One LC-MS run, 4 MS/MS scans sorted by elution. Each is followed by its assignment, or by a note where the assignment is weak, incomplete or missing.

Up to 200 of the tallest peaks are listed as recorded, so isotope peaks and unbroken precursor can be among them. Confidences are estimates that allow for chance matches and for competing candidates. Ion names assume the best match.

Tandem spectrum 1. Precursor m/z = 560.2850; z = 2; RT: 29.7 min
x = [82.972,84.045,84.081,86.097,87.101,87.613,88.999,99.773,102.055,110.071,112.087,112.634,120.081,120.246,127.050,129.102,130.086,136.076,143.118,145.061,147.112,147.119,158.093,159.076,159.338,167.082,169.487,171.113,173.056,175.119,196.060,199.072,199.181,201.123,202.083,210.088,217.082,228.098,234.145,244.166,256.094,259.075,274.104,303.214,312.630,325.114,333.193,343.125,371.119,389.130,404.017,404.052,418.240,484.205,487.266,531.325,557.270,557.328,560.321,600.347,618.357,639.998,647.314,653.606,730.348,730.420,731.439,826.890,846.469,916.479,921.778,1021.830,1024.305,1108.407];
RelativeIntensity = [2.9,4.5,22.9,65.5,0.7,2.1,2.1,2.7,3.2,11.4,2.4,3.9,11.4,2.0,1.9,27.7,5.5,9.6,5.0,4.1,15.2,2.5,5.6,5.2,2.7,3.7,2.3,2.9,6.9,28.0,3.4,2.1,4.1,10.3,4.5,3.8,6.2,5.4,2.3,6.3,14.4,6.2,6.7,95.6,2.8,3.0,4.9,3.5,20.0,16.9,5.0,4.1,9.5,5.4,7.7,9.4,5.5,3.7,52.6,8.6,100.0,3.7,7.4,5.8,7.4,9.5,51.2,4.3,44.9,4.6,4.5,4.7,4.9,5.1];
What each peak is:
ion	m/z
Imm-K-NH3	84.081
Imm-L/I	86.097
Imm-L/I 13C	87.101
Imm-R-NH3	112.087
a2+	145.061
y1-NH3+	158.093
int GT	159.076
b2+	173.056
y1+	175.119
int TD-H2O	199.072
int LS	201.123
int TD	217.082
b3-H2O+	256.094
b3+	274.104
y2+	303.214
b4-H2O+	371.119
b4+	389.130
y3+	418.240
b5-H2O+	484.205
y4+	531.325
y5-H2O+	600.347
y5+	618.357
y6+	731.439
y7+	846.469
Putative IDs:
* N[Deamidated]GTDLSLDKR | 99%
Molecular formula: C45H78N14O19
Precursor mass error: -1.2 ppm
Order not shown by the fragments: N1-G2

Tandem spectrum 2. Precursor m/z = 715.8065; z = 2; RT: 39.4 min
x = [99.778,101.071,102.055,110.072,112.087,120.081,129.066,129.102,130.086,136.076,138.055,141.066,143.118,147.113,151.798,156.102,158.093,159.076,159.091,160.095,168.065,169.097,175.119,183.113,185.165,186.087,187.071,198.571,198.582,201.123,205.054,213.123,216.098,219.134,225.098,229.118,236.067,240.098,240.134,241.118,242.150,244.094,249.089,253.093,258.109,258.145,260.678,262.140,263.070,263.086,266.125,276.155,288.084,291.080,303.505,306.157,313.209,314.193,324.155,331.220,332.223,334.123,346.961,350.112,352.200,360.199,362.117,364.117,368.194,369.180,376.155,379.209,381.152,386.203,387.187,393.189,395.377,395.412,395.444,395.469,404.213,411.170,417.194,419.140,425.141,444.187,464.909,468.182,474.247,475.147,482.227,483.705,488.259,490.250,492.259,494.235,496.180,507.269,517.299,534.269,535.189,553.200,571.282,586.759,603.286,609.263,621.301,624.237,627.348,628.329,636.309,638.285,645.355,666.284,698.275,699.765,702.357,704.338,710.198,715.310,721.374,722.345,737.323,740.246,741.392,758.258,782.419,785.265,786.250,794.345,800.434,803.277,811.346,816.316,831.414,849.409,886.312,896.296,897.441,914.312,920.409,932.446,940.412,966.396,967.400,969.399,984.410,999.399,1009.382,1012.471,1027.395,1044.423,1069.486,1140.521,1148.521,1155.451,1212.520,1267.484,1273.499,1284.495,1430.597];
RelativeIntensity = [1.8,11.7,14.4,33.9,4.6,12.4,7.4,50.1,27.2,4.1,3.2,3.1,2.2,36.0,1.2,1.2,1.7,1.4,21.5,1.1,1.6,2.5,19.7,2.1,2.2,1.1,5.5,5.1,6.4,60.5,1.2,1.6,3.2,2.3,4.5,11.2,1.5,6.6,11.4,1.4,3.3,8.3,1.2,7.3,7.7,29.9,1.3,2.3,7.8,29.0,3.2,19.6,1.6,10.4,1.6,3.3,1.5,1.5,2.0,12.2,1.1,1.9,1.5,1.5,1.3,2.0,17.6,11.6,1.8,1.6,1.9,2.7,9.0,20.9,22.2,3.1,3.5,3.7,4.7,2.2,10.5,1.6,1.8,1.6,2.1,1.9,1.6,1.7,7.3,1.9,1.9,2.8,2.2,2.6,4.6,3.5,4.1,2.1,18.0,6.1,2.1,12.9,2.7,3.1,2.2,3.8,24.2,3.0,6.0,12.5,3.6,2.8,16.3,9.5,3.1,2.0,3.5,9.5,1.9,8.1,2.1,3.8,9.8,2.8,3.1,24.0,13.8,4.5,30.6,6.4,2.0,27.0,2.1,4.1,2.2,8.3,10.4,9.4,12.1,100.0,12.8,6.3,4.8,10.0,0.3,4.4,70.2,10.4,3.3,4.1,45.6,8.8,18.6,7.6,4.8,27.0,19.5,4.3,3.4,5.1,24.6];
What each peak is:
ion	m/z
Imm-Q	101.071
Imm-E	102.055
Imm-H	110.072
Imm-F	120.081
int AG	129.066
y1-H2O+	129.102
y1-NH3+	130.086
y1+	147.113
int DH-CO	225.098
int QE-H2O	240.098
int QI	242.150
int AGD	244.094
int DH	253.093
int QE	258.109
y2-H2O+	258.145
a2+	263.086
int HQ	266.125
y2+	276.155
int GDD	288.084
b2+	291.080
a3+	334.123
b3+	362.117
int HQI	379.209
int DHQ	381.152
y3-H2O+	386.203
y3-NH3+	387.187
y3+	404.213
b4+	419.140
int GDDH	425.141
int DHQI	494.235
int DDHQ	496.180
int HQIQ	507.269
y4+	517.299
y5-H2O+	627.348
y5-NH3+	628.329
y5+	645.355
a7+	758.258
y6+	782.419
b7+	786.250
a8+	886.312
b8-H2O+	896.296
y7+	897.441
b8+	914.312
a9+	999.399
b9-H2O+	1009.382
y8+	1012.471
b9+	1027.395
y9+	1069.486
y10+	1140.521
b10+	1155.451
b11+	1284.495
precursor+	1430.597
Putative IDs:
* C[Pyro-carbamidomethyl]FAGDDHQIQEK | 75%

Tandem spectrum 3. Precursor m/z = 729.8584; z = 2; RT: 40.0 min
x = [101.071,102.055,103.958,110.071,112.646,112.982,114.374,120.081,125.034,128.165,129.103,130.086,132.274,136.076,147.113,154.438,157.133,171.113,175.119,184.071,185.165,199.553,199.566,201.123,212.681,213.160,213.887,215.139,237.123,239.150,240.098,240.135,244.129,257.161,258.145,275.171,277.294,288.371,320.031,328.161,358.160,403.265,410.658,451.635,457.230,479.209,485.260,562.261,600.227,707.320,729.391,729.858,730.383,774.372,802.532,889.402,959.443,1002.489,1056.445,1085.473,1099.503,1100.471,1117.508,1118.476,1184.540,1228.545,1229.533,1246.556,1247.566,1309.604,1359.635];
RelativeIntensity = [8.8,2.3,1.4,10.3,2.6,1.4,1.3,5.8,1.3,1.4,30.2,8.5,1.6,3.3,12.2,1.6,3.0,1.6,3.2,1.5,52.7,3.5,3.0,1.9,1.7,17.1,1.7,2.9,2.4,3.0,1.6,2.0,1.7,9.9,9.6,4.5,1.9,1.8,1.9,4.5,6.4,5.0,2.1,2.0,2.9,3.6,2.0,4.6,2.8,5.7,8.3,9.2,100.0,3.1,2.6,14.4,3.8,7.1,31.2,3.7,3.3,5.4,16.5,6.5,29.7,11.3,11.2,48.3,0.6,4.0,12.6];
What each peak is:
ion	m/z
Imm-Q	101.071
Imm-E	102.055
Imm-F	120.081
y1-H2O+	129.103
y1-NH3+	130.086
y1+	147.113
a2+	185.165
b2+	213.160
y2-H2O+	257.161
y2-NH3+	258.145
y2+	275.171
int LED	358.160
y3+	403.265
b4+	457.230
precursor++	729.858
y6+	774.372
y7+	889.402
y8+	1002.489
b9+	1056.445
y9-H2O+	1099.503
y9+	1117.508
b10+	1184.540
y10-H2O+	1228.545
y10-NH3+	1229.533
y10+	1246.556
y10+ 13C	1247.566
y11+	1359.635
Putative IDs:
* VLEDIDSFDKQK, carrying a sodium ion in place of a proton (+21.982 Da) at an undetermined site | 90%

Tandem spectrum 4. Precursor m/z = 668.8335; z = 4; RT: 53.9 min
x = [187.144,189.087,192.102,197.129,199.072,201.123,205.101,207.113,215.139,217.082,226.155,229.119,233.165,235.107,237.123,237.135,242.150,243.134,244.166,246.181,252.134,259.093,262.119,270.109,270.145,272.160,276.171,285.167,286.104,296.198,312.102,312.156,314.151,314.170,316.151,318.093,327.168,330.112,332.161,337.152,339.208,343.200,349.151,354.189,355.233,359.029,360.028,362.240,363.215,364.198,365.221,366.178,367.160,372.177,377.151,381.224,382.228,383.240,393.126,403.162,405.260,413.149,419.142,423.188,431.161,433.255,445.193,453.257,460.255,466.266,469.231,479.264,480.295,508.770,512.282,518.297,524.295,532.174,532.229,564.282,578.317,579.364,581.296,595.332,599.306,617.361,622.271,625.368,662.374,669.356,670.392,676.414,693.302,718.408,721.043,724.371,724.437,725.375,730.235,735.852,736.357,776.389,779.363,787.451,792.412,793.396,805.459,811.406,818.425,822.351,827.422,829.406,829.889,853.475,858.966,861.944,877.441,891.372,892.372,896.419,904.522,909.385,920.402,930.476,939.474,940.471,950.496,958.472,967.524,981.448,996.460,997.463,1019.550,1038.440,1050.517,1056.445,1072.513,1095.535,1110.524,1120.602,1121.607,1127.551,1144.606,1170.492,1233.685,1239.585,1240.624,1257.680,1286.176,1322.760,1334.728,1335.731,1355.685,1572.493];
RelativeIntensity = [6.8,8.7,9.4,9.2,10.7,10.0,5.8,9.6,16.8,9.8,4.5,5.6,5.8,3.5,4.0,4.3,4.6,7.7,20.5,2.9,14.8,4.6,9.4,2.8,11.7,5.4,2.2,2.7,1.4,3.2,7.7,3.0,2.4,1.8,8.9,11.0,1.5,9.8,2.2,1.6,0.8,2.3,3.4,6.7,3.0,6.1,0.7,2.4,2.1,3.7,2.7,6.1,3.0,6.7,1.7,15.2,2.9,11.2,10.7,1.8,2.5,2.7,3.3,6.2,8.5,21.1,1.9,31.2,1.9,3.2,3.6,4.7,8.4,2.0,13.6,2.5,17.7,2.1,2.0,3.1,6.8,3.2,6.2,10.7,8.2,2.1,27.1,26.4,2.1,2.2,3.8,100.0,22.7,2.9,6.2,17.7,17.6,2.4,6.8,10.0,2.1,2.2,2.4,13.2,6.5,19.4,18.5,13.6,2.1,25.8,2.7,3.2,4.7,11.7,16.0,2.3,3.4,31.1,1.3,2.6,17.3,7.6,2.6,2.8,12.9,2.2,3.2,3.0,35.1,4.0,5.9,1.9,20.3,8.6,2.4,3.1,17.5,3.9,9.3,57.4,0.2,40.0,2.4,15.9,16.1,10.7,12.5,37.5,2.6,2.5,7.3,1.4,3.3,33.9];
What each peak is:
ion	m/z
int TI-CO	187.144
int ES-CO	189.087
int PV	197.129
int ES-H2O	199.072
int VE-CO	201.123
int SF-CO	207.113
int TI	215.139
int ES	217.082
y2-H2O+	226.155
int VE	229.119
int SF	235.107
int VH	237.135
int VAA	242.150
y2+	244.166
int PAT-H2O	252.134
int FN	262.119
int PAT	270.145
b2+	285.167
int PVV	296.198
int TDV	316.151
int SFN	349.151
b3-H3PO4+	354.189
y3-H2O+	363.215
y3-NH3+	364.198
y3+	381.224
y3+ 13C	382.228
b7-NH3++	403.162
int PVVH	433.255
int TDVE	445.193
b4-H3PO4+	453.257
y4+	480.295
b5-H3PO4+	524.295
y5+	579.364
b6-H3PO4+	595.332
int PATITD	599.306
b5+	622.271
y6+	676.414
b6+	693.302
b7-H3PO4+	724.371
b7-H3PO4+ 13C	725.375
y7-H2O+	787.451
y7+	805.459
b8-H3PO4+	811.406
b7+	822.351
b8-H2O+	891.372
b8-H2O+ 13C	892.372
y8+	904.522
b8+	909.385
b9-H3PO4+	958.472
y9+	1019.550
b9-H2O+	1038.440
b9+	1056.445
b10-H3PO4+	1072.513
y10+	1120.602
y10+ 13C	1121.607
b10+	1170.492
y11+	1233.685
b12-H3PO4+	1240.624
y12+	1334.728
y12+ 13C	1335.731
Putative IDs:
* RQS[Phospho]VAAESFNPATITDVEPVVHPK | 95%
Molecular formula: C114H183N32O40P
Precursor mass error: +1.6 ppm
Order not shown by the fragments: R1-Q2, S3-A5, P11-A12, P23-K24

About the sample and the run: Species sampled: Schistosoma mansoni. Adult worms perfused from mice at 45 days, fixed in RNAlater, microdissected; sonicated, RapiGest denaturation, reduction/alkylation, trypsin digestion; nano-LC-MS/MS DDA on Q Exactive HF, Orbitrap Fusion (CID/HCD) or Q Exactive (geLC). Experimental condition: material: esophageal fragment; time: adult, 45 days after mouse infection. Protease for the digest: trypsin.